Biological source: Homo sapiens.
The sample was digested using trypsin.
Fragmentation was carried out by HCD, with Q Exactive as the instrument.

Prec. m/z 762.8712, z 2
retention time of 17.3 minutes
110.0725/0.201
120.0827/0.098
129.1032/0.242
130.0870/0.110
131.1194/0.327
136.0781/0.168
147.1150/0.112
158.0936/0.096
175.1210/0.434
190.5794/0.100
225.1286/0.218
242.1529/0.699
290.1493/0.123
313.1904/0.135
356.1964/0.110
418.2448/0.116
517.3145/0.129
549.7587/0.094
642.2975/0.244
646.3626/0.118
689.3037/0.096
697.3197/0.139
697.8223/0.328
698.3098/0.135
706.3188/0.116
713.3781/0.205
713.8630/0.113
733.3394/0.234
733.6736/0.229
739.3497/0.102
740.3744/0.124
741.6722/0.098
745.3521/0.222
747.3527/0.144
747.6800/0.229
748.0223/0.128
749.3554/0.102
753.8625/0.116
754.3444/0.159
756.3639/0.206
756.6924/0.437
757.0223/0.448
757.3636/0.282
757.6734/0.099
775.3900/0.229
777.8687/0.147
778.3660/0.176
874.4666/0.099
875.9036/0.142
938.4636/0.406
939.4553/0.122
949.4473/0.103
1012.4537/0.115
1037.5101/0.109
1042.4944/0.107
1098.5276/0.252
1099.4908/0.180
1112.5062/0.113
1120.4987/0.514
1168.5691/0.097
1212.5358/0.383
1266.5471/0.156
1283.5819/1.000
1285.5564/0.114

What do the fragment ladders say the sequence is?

Taking the precursor at m/z 762.8712 with its charge of 2+, we get a neutral mass of 1523.728 Da.

y series, read from the C-terminus, beginning at water plus a proton (19.018):
y1 175.1210: +156.1032 = R
y2 290.1493: +115.0283 = D
y3 418.2448: +128.0955 = K
y4 517.3145: +99.0697 = V
y5 646.3626: +129.0481 = E
y6 775.3900: +129.0274 = E
y7 938.4636: +163.0736 = Y
y9 1212.5358: +274.0722 = a gap that fits C(+57.02) + N (order open)
y10 1283.5819: +71.0461 = A
Spacing between the final y ion and MH+: 241.15 = a gap that fits L/I + Q (order open)

The b-ion series, read from the N-terminus, with a start of 1.007 (one proton):
b2 242.1529: +241.1456 = a gap that fits L/I + Q (order open)
b3 313.1904: +71.0375 = A

Reading, N- to C-terminus: {241.1456}A{274.0722}YEEVKDR (unresolved stretches are given as masses).

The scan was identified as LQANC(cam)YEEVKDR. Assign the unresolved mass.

241.1456: LQ, 241.143 by calculation
274.0722: NC(cam), 274.074 by calculation
The peptide's calculated mass is 1523.704 Da.

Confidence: 99%
Fragment matches:
mz,ion
136.0781,imm. Y
158.0936,y1-NH3
175.1210,y1
225.1286,b2-NH3
242.1529,b2
290.1493,y2
313.1904,b3
418.2448,y3
517.3145,y4
549.7587,y8++
642.2975,y10++
646.3626,y5
697.3197,y11-H2O++
697.8223,y11-NH3++
706.3188,y11++
753.8625,precursor-H2O++
754.3444,precursor-NH3++
775.3900,y6
938.4636,y7
1212.5358,y9
1266.5471,y10-NH3
1283.5819,y10